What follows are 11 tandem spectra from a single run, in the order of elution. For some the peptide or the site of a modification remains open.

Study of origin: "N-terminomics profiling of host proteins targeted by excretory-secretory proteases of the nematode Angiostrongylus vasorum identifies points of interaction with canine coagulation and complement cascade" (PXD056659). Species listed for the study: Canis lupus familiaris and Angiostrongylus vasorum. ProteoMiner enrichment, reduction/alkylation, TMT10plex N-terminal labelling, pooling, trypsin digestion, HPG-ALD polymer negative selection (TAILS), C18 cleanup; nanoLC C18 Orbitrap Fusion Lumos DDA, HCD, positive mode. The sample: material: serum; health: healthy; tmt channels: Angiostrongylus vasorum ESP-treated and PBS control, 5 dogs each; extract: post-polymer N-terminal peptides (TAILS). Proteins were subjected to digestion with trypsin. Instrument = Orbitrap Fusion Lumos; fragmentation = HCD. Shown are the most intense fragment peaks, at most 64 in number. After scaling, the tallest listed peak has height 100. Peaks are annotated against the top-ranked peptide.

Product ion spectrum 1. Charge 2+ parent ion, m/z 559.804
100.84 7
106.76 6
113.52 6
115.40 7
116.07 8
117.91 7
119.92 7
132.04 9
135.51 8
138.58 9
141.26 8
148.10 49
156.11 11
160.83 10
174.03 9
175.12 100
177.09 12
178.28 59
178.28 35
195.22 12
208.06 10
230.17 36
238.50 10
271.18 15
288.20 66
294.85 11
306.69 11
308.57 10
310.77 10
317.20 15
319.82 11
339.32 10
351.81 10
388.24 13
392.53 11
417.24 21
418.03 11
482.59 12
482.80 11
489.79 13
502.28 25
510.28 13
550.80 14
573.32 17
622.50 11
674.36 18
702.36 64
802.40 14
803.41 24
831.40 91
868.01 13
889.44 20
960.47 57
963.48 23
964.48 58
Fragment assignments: 175.12: y1 +R; 288.20: y2 +L; 417.24: y3 +E; 802.40: y7; 317.20: b1 +(+229.16)-S; 388.24: b2 +A; 502.28: b3 +N; 573.32: b4 +A; 702.36: b5 +E; 831.40: b6 +E; 271.18: y2-17; 674.36: a5; 803.41: a6; 550.80: precursor-18^2; 230.17: intact tag
Shortlist:
- (+229.16)-SANAEELR (very high)
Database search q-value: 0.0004
Protein: Apolipoprotein A-IV (APOA4, E2RE76)
Termini: one end was not made by the enzyme
Residues whose order the peaks leave open: none

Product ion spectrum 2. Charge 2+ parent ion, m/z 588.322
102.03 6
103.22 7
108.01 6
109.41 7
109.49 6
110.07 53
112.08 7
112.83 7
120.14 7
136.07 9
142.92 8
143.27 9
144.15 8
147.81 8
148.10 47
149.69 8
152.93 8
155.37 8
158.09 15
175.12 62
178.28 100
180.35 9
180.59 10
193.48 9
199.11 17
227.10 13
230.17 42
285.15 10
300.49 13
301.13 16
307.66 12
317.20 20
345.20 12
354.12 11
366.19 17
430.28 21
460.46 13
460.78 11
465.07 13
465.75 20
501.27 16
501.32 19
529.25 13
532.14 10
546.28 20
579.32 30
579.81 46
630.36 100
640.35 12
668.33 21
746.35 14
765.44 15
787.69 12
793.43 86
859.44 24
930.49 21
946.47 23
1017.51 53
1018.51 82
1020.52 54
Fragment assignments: 175.12: y1 +R; 546.28: y4 +YHA; 746.35: y6 +AE; 859.44: y7 +L; 317.20: b1 +(+229.16)-S; 430.28: b2 +L; 501.32: b3 +A; 630.36: b4 +E; 793.43: b5 +Y; 930.49: b6 +H; 465.75: b6^2; 501.27: b7^2 +A; 158.09: y1-17; 366.19: y3-17; 529.25: y4-17; 765.44: a5; 579.32: precursor-18^2; 579.81: precursor-17^2; 301.13: int(YH); 110.07: Imm-H; 136.07: Imm-Y; 230.17: intact tag
Shortlist:
- (+229.16)-SLAEYHAR (very high)
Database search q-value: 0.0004
Protein: Apolipoprotein A-I (APOA1, P02648)
Termini: one end was not made by the enzyme
Residues whose order the peaks leave open: none

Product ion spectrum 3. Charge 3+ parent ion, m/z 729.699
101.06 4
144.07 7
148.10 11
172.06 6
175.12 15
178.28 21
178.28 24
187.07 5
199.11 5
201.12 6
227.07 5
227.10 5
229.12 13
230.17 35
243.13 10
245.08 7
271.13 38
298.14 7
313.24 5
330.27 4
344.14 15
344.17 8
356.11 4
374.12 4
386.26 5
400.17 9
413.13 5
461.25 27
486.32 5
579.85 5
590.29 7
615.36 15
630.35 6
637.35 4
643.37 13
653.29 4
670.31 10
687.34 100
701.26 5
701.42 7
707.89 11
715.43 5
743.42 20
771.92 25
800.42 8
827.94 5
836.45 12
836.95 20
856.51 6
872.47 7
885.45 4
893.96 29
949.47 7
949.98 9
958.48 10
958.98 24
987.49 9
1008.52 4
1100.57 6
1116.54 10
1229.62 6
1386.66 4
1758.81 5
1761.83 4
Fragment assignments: 175.12: y1 +R; 461.25: y4 +ATN; 590.29: y5 +E; 687.34: y6 +P; 344.17: y6^2; 800.42: y7 +I; 1386.66: b10; 949.47: b15^2; 670.31: y6-17; 298.14: int(PEA); 344.14: int(VED); 356.11: int(EDE-18); 374.12: int(EDE); 230.17: intact tag; 949.98: b15^2 M+1
Shortlist:
- (+229.16)-AVEDEGAEQK(+100.02)IPEATNR isolated at M+1 (low)

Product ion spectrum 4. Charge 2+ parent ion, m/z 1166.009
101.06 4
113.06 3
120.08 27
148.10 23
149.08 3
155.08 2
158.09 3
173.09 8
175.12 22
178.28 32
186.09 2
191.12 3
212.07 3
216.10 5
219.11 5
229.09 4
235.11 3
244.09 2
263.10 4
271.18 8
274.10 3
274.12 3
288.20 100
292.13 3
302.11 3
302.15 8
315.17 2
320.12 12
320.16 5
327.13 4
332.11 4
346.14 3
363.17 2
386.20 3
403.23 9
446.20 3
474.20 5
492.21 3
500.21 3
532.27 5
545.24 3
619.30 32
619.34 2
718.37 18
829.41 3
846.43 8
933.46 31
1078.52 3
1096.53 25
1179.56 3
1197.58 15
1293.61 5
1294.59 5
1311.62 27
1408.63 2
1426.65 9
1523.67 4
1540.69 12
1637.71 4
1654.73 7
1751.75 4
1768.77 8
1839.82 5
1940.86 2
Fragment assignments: 175.12: y1 +R; 288.20: y2 +L; 403.23: y3 +D; 532.27: y4 +E; 619.30: y5 +S; 718.37: y6 +V; 846.43: y7 +Q; 933.46: y8 +S; 1096.53: y9 +Y; 1197.58: y10 +T; 1311.62: y11 +N; 1426.65: y12 +D; 1540.69: y13 +N; 1654.73: y14 +N; 1768.77: y15 +N; 1839.82: y16 +A; 1940.86: y17 +T; 320.12: b3 +GDF; 492.21: b5 +AT; 158.09: y1-17; 271.18: y2-17; 386.20: y3-17; 829.41: y7-17; 1078.52: y9-18; 1179.56: y10-18; 1293.61: y11-18; 1294.59: y11-17; 1408.63: y12-18; 1523.67: y13-17; 1637.71: y14-17; 1751.75: y15-17; 302.11: b3-18; 474.20: b5-18; 545.24: b6-18; 292.13: a3; 155.08: int(AT-18); 173.09: int(AT); 186.09: int(AN); 191.12: int(FA-28); 216.10: int(NT); 219.11: int(FA); 229.09: int(NN); 235.11: int(DF-28); 263.10: int(DF); 302.15: int(FAT-18); 315.17: int(SQV); 320.16: int(FAT); 332.11: int(SED); 120.08: Imm-F
Shortlist:
- GDFATANNNDNTYSQVSEDLR (very high)
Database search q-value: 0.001
Protein: Fibrinogen alpha chain (FGA, A0A8I3NBI4)
Residues whose order the peaks leave open: G1-F3

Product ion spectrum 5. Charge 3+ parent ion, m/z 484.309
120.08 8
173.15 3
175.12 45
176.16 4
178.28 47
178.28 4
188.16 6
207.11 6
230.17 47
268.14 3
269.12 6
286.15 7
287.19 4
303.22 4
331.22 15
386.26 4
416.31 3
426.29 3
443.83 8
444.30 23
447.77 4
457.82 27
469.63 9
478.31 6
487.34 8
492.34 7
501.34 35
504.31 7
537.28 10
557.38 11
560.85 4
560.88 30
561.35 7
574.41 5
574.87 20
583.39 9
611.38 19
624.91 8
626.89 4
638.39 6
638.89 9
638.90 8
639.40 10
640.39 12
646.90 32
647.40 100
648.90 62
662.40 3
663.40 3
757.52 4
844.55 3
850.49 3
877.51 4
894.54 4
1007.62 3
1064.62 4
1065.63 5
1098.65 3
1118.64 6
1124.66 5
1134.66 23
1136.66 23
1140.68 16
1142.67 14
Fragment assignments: 175.12: y1 +R; 537.28: y4 +SFQ; 894.54: y5 +K(+229.16); 447.77: y5^2; 1007.62: y6 +I; 504.31: y6^2; 560.85: y7^2 +L; 331.22: b1 +(+229.16)-T; 444.30: b2 +L; 557.38: b3 +I; 457.82: b4^2 +K(+229.16); 501.34: b5^2 +S; 574.87: b6^2 +F; 638.90: b7^2 +Q; 286.15: y2-17; 877.51: y5-17; 426.29: b2-18; 492.34: b5-18^2; 303.22: a1; 416.31: a2; 478.31: precursor-18^3; 120.08: Imm-F; 230.17: intact tag; 639.40: b7^2 M+1
Shortlist:
- (+229.16)-TLIK(+229.16)SFQR (very high)
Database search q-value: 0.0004
Termini: one end was not made by the enzyme
Residues whose order the peaks leave open: none

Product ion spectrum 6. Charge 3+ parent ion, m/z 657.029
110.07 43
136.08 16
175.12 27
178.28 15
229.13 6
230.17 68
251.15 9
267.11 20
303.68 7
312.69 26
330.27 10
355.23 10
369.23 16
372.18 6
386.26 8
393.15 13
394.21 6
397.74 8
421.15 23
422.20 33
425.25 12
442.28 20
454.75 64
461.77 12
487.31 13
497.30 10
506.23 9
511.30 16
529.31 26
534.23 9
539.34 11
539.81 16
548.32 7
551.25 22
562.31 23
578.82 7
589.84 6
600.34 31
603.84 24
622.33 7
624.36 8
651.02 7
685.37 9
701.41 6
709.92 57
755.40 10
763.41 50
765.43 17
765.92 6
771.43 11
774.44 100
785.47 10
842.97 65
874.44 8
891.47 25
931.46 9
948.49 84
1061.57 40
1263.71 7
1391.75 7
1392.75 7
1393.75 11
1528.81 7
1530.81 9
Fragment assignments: 175.12: y1 +R; 442.28: y4 +PVA; 529.31: y5 +S; 600.34: y6 +A; 763.41: y7 +Y; 891.47: y8 +Q; 948.49: y9 +G; 1061.57: y10 +L; 454.75: b5^2; 511.30: b6^2 +L; 539.81: b7^2 +G; 603.84: b8^2 +Q; 685.37: b9^2 +Y; 229.13: y2-17; 425.25: y4-17; 874.44: y8-17; 931.46: y9-17; 755.40: b11-18^2; 651.02: precursor-18^3; 251.15: int(IH); 267.11: int(HE); 110.07: Imm-H; 136.08: Imm-Y; 230.17: intact tag
Shortlist:
- (+229.16)-AIHEK(+100.02)LGQYASPVAR (high)
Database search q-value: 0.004
Residues whose order the peaks leave open: A1-K5, P12-A14

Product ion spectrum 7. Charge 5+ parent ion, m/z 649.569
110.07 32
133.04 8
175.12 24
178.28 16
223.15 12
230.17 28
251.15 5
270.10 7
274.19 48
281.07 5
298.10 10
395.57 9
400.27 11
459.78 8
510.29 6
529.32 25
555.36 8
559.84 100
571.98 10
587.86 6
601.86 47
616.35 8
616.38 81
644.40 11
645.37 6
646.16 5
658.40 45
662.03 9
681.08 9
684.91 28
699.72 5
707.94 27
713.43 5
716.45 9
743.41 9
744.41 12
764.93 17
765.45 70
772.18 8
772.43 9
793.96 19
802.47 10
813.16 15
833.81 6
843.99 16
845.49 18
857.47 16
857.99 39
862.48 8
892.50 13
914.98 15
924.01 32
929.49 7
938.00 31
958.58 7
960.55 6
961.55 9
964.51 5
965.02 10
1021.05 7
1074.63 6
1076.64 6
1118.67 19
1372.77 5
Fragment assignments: 175.12: y1 +R; 274.19: y2 +V; 459.78: y6^2; 1118.67: y8 +SL; 559.84: y8^2; 616.38: y9^2 +I; 684.91: y10^2 +H; 764.93: y11^2 +C(+57.02); 510.29: y11^3; 857.47: y13^2 +GQ; 571.98: y13^3; 914.98: y14^2 +D; 964.51: y15^2 +V; 1021.05: y16^2 +L; 833.81: y18^3 +TK(+229.16); 400.27: b2 +(+229.16)-GL; 529.32: b3 +E; 616.35: b4 +S; 744.41: b5 +Q; 601.86: b7^2 +TK(+229.16); 658.40: b8^2 +L; 707.94: b9^2 +V; 765.45: b10^2 +D; 793.96: b11^2 +G; 857.99: b12^2 +Q; 938.00: b13^2 +C(+57.02); 929.49: b13-17^2; 223.15: int(HI-28); 251.15: int(HI); 270.10: int(C(+57.02)H-28); 298.10: int(C(+57.02)H); 645.37: int(SK(+229.16)AE); 110.07: Imm-H; 133.04: Imm-C(cam); 230.17: intact tag; 965.02: y15^2 M+1
Shortlist:
- (+229.16)-GLESQTK(+229.16)LVDGQC(+57.02)HISLSK(+229.16)AEVR isolated at M+1 (very high)
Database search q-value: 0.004
Residues whose order the peaks leave open: G1-L2, T6-K7, S16-L17, S18-E21

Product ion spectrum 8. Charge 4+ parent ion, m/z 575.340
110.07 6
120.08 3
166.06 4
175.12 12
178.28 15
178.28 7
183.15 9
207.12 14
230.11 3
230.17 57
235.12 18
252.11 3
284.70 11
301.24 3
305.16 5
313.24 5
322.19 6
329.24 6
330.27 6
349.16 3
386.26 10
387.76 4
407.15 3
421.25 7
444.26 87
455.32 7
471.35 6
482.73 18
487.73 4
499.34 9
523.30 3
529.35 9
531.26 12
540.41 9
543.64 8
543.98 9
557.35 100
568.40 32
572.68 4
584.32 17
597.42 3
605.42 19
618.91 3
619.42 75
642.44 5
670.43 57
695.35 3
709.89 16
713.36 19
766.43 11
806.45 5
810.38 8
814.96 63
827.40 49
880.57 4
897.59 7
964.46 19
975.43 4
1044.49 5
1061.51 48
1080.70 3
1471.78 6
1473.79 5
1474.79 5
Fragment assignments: 175.12: y1 +R; 322.19: y2 +F; 421.25: y3 +V; 584.32: y4 +Y; 713.36: y5 +E; 827.40: y6 +N; 964.46: y7 +H; 482.73: y7^2; 1061.51: y8 +P; 531.26: y8^2; 709.89: y9^2 +K(+229.16); 766.43: y10^2 +L; 814.96: y11^2 +P; 543.64: y11^3; 329.24: b1 +(+229.16)-V; 444.26: b2 +D; 557.35: b3 +L; 670.43: b4 +L; 880.57: b6 +PL; 619.42: b7^2 +K(+229.16); 305.16: y2-17; 695.35: y5-18; 810.38: y6-17; 1044.49: y8-17; 806.45: y11-17^2; 301.24: a1; 529.35: a3; 642.44: a4; 207.12: int(PH-28); 235.12: int(PH); 252.11: int(HN); 349.16: int(PHN); 407.15: int(NEY); 455.32: int(K(+229.16)P); 471.35: int(LK(+229.16)); 568.40: int(PLK(+229.16)); 110.07: Imm-H; 120.08: Imm-F; 230.17: intact tag; 543.98: y11^3 M+1
Shortlist:
- (+229.16)-VDLLPLK(+229.16)PHNEYVFR (very high)
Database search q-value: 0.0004
Termini: one end was not made by the enzyme
Residues whose order the peaks leave open: none

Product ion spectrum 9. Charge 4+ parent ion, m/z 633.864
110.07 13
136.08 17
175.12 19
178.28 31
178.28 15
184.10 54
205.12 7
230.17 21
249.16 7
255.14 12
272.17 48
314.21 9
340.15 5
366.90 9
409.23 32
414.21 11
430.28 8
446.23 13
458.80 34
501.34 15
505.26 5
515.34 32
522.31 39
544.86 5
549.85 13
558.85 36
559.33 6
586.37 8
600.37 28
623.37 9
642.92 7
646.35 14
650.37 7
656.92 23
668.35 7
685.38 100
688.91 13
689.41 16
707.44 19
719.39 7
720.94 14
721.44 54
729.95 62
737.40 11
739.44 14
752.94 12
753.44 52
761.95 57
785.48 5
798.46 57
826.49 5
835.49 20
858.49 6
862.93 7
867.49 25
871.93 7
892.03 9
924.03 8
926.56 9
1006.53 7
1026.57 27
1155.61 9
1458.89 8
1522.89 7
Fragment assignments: 175.12: y1 +R; 272.17: y2 +P; 409.23: y3 +H; 205.12: y3^2; 522.31: y4 +I; 685.38: y5 +Y; 798.46: y6 +I; 1026.57: y7 +K(+100.02); 1155.61: y8 +E; 430.28: b2 +(+229.16)-SI; 559.33: b3 +E; 458.80: b4^2 +K(+229.16); 515.34: b5^2 +I; 558.85: b6^2 +S; 688.91: b8^2 +M(+15.99)L; 753.44: b9^2 +E; 867.49: b10^2 +K(+100.02); 924.03: b11^2 +I; 255.14: y2-17; 668.35: y5-17; 549.85: b6-18^2; 623.37: b7-18^2; 858.49: b10-18^2; 414.21: int(YIH); 505.26: int(K(+100.02)IY); 110.07: Imm-H; 136.08: Imm-Y; 230.17: intact tag; 689.41: b8^2 M+1
Shortlist:
- (+229.16)-SIEK(+229.16)ISM(+15.99)LEK(+100.02)IYIHPR isolated at M+1 (high)
Protein: Prothrombin (F2, A0A8C0SEK6)
Residues whose order the peaks leave open: S1-I2, M7-L8

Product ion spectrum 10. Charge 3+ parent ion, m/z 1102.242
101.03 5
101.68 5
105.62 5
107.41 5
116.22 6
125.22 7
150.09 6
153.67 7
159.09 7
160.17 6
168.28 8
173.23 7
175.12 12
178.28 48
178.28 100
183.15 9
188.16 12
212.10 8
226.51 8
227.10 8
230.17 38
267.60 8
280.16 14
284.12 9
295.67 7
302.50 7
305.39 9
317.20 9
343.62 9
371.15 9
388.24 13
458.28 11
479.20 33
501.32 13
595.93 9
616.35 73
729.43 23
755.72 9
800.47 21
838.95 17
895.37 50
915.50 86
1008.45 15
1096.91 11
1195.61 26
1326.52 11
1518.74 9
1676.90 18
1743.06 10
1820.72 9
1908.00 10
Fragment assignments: 175.12: y1 +R; 479.20: y4 +SC(+57.02)G; 371.15: y6^2 +FD; 895.37: y8 +PG; 1008.45: y9 +L; 1676.90: y13; 838.95: y13^2; 1195.61: y20^2; 317.20: b1 +(+229.16)-S; 388.24: b2 +A; 501.32: b3 +L; 616.35: b4 +D; 729.43: b5 +I; 800.47: b6 +A; 915.50: b7 +D; 227.10: int(PE); 284.12: int(ADP); 230.17: intact tag
Shortlist:
- (+229.16)-SALDIADPEGSLTEPLTK(+229.16)LPGFDSC(+57.02)GR (very high)
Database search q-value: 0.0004
Termini: one end was not made by the enzyme
Residues whose order the peaks leave open: P8-E14, P15-K18, P20-G21, F22-D23, S24-G26

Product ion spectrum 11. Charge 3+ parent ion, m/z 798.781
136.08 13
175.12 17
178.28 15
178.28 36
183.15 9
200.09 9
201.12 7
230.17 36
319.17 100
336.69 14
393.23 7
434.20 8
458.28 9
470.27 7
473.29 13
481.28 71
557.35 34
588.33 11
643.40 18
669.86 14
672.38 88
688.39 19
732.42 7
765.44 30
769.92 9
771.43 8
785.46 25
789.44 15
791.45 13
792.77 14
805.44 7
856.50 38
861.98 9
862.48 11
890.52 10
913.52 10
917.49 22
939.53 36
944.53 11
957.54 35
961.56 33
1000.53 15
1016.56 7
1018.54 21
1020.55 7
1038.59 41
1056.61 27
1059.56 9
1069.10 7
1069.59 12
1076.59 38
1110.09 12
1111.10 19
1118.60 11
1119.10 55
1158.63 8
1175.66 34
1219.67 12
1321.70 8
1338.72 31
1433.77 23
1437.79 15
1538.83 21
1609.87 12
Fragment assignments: 175.12: y1 +R; 319.17: y3 +SG; 434.20: y4 +D; 791.45: y5 +K(+229.16); 890.52: y6 +V; 961.56: y7 +A; 481.28: y7^2; 1076.59: y8 +D; 1175.66: y9 +V; 588.33: y9^2; 1338.72: y10 +Y; 669.86: y10^2; 1437.79: y11 +V; 1538.83: y12 +T; 769.92: y12^2; 1609.87: y13 +A; 805.44: y13^2; 861.98: y14^2 +L; 557.35: b2 +(+229.16)-VK(+100.02); 672.38: b3 +D; 336.69: b3^2; 785.46: b4 +L; 393.23: b4^2; 856.50: b5 +A; 957.54: b6 +T; 1056.61: b7 +V; 1219.67: b8 +Y; 1433.77: b10 +VD; 1038.59: b14^2; 944.53: y7-17; 1059.56: y8-17; 1158.63: y9-17; 1321.70: y10-17; 939.53: b6-18; 470.27: b6-18^2; 792.77: precursor-18^3; 201.12: int(TV); 473.29: int(K(+229.16)D); 643.40: int(DAVK(+229.16)); 136.08: Imm-Y; 230.17: intact tag; 862.48: y14^2 M+1
Shortlist:
- (+229.16)-VK(+100.02)DLATVYVDAVK(+229.16)DSGR (high)
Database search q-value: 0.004
Protein: Apolipoprotein A-I (APOA1, P02648)
Residues whose order the peaks leave open: V1-K2, S15-G16